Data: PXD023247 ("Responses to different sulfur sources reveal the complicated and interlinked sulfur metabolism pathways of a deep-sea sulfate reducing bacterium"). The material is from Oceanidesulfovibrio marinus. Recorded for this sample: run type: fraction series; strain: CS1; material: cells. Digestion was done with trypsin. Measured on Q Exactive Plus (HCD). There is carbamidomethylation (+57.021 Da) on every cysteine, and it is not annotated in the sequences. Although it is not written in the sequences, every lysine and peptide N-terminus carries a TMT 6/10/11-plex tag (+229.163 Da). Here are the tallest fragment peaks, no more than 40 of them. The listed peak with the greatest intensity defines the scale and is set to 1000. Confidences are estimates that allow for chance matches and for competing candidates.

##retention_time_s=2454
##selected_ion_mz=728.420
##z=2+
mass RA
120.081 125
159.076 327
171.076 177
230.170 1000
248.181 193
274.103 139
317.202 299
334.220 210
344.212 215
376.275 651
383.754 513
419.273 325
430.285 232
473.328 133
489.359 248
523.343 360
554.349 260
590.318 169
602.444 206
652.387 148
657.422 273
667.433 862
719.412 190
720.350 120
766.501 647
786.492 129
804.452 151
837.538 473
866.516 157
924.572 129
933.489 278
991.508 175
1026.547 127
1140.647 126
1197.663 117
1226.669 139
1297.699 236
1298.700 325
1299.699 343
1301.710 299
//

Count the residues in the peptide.
The peptide is 8 residues long.

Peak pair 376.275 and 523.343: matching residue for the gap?
The spacing comes out at 147.068. That corresponds to phenylalanine (F), residue mass 147.068.

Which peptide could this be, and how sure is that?
SLCTLEFK - 0.99

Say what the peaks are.
| m/z | ion |
|---|---|
| 120.081 | F immonium |
| 230.170 | whole tag |
| 317.202 | b1 |
| 376.275 | y1 |
| 430.285 | b2 |
| 523.343 | y2 |
| 590.318 | b3 |
| 652.387 | y3 |
| 719.412 | prec-H2O^2+ |
| 804.452 | b5 |
| 866.516 | y5 |
| 933.489 | b6 |
| 1026.547 | y6 |

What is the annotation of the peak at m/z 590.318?
The signal at m/z 590.318 is annotated b3: the first 3 residues (SLC), charge 1+.